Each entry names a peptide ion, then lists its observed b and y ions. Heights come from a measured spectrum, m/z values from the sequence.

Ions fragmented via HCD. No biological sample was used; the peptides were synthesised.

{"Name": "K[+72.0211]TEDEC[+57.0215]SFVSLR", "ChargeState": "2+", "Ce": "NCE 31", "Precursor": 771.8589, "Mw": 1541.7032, "mass_to_charge": [175.119,288.203,302.171,375.235,431.214,434.721,474.303,546.241,556.756,584.745,621.372,675.283,684.803,708.404,868.435], "y": [999,68,254,400,105,49,114,82,189,14,83,81,32,203,52], "label": ["y(1)","y(2)","b(2)","y(3)","b(3)","y(7)(2+)","y(4)","b(4)","y(9)(2+)","b(9)(2+)","y(5)","b(5)","b(11)(2+)","y(6)","y(7)"]}

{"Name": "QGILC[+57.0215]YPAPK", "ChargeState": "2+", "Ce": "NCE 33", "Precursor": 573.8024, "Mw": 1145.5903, "mass_to_charge": [147.113,186.087,244.166,299.171,315.203,412.255,424.720,575.319,735.349,848.433,961.518,1018.539], "y": [242,284,999,282,117,797,29,432,680,609,113,110], "label": ["y(1)","b(2)","y(2)","b(3)","y(3)","y(4)","y(7)(2+)","y(5)","y(6)","y(7)","y(8)","y(9)"]}

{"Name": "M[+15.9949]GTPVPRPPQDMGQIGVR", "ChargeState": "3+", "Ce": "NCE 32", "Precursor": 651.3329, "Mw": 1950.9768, "mass_to_charge": [175.119,205.064,274.187,306.112,331.209,444.293,539.279,572.352,599.306,662.313,677.356,725.883,760.413,775.417,811.395,823.943,852.440,874.467,875.440,902.978,1197.604], "y": [72,461,4,158,5,3,1,2,20,5,8,340,81,72,1,999,3,34,21,27,26], "label": ["y(1)","b(2)","y(2)","b(3)","y(3)","y(4)","b(10)(2+)","y(5)","y(11)(2+)","b(12)(2+)","y(12)(2+)","y(13)(2+)","y(7)","y(14)(2+)","b(15)(2+)","y(15)(2+)","b(8)","y(16)(2+)","y(8)","y(17)(2+)","y(11)"]}

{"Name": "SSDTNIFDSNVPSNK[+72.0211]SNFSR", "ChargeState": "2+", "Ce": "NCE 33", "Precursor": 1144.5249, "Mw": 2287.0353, "mass_to_charge": [175.071,175.119,262.151,290.098,391.146,409.219,505.189,523.262,610.294,618.273,765.341,810.410,924.453,1011.485,1108.538,1180.512,1207.607,1321.650,1408.682,1523.708,1670.777,1783.861], "y": [17,97,36,21,48,27,68,21,79,127,21,54,21,39,999,27,113,129,156,263,168,19], "label": ["b(2)","y(1)","y(2)","b(3)","b(4)","y(3)","b(5)","y(4)","y(5)","b(6)","b(7)","y(6)","y(7)","y(8)","y(9)","b(11)","y(10)","y(11)","y(12)","y(13)","y(14)","y(15)"]}

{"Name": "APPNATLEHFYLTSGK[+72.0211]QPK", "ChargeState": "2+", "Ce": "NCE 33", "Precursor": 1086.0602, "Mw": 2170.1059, "mass_to_charge": [147.113,169.097,244.166,266.150,372.224,380.193,451.230,552.278,572.340,629.362,665.362,716.394,794.404,817.441,860.949,930.525,931.463,964.481,1002.015,1050.542,1078.532,1093.589,1240.657,1241.595,1354.679,1377.716,1506.759,1619.843,1720.891,1791.928,1799.896,1905.970,1927.955], "y": [177,419,999,53,58,415,210,116,62,168,120,197,160,260,55,271,155,47,265,812,222,409,319,134,227,380,318,195,127,71,81,57,109], "label": ["y(1)","b(2)","y(2)","b(3)","y(3)","b(4)","b(5)","b(6)","y(4)","y(5)","b(7)","y(6)","b(8)","y(7)","y(14)(2+)","y(8)","b(9)","b(17)(2+)","y(17)(2+)","y(18)(2+)","b(10)","y(9)","y(10)","b(11)","b(12)","y(11)","y(12)","y(13)","y(14)","y(15)","b(16)","y(16)","b(17)"]}

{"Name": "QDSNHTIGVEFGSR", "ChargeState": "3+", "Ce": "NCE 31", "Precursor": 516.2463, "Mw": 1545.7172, "mass_to_charge": [175.119,233.624,244.093,262.151,291.617,319.172,466.241,541.249,551.786,582.227,595.283,608.807,694.352,709.837,751.373,853.380,864.457,965.505], "y": [999,66,84,84,20,348,648,41,44,5,647,14,110,6,807,54,186,34], "label": ["y(1)","y(4)(2+)","b(2)","y(2)","b(5)(2+)","y(3)","y(4)","b(10)(2+)","y(10)(2+)","b(5)","y(5)","y(11)(2+)","y(6)","y(13)(2+)","y(7)","b(8)","y(8)","y(9)"]}

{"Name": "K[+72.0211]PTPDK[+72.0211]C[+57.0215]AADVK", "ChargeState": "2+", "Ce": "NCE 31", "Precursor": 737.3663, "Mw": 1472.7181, "mass_to_charge": [147.113,246.181,298.176,399.224,406.213,432.245,486.229,503.282,521.747,588.782,611.304,664.314,811.420,1113.525,1176.557,1228.551], "y": [759,812,928,999,556,123,54,102,20,15,155,6,128,16,10,18], "label": ["y(1)","y(2)","b(2)","b(3)","b(6)(2+)","y(4)","b(7)(2+)","y(5)","b(8)(2+)","y(10)(2+)","b(5)","b(11)(2+)","b(6)","b(9)","y(10)","b(10)"]}

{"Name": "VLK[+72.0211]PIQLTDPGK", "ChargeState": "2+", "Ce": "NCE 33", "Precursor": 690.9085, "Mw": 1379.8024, "mass_to_charge": [147.113,204.134,213.160,301.187,413.276,416.214,517.262,584.832,630.346,758.404,871.488,968.541,1168.657], "y": [199,169,175,651,506,70,91,70,109,61,44,999,118], "label": ["y(1)","y(2)","b(2)","y(3)","b(3)","y(4)","y(5)","y(10)(2+)","y(6)","y(7)","y(8)","y(9)","y(10)"]}

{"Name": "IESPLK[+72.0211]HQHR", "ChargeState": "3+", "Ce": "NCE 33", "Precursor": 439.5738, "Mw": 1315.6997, "mass_to_charge": [175.119,243.134,289.151,312.178,389.209,440.236,445.751,494.278,537.794,577.295,602.315,777.411,890.495,987.548], "y": [725,228,64,299,298,377,144,819,359,999,95,755,373,136], "label": ["y(1)","b(2)","y(4)(2+)","y(2)","y(5)(2+)","y(3)","y(6)(2+)","y(7)(2+)","y(8)(2+)","y(4)","y(9)(2+)","y(5)","y(6)","y(7)"]}

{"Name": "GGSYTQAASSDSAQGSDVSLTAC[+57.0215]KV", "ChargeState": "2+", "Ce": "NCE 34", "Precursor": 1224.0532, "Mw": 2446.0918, "mass_to_charge": [246.181,406.212,466.193,477.249,578.297,665.289,691.381,778.413,877.481,992.508,1136.562,1335.657,1422.689,1624.748,1711.780], "y": [721,881,167,636,759,195,229,999,337,213,546,250,287,142,335], "label": ["y(2)","y(3)","b(5)","y(4)","y(5)","b(7)","y(6)","y(7)","y(8)","y(9)","y(11)","y(13)","y(14)","y(16)","y(17)"]}

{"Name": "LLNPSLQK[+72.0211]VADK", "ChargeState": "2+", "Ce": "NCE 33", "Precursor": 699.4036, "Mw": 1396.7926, "mass_to_charge": [147.113,227.175,262.140,333.177,341.218,432.245,525.303,529.298,586.320,626.351,632.361,760.420,873.504,960.536,1057.589,1136.667,1171.632], "y": [111,518,82,166,155,123,21,498,59,119,227,209,191,262,999,40,321], "label": ["y(1)","b(2)","y(2)","y(3)","b(3)","y(4)","b(5)","y(9)(2+)","y(10)(2+)","b(11)(2+)","y(5)","y(6)","y(7)","y(8)","y(9)","b(10)","y(10)"]}

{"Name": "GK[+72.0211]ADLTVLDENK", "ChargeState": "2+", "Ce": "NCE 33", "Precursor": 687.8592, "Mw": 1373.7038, "mass_to_charge": [147.113,258.145,261.156,329.182,390.198,444.209,505.225,618.309,717.378,818.425,931.509,1046.536,1117.573], "y": [799,999,251,438,192,140,446,447,322,460,271,483,756], "label": ["y(1)","b(2)","y(2)","b(3)","y(3)","b(4)","y(4)","y(5)","y(6)","y(7)","y(8)","y(9)","y(10)"]}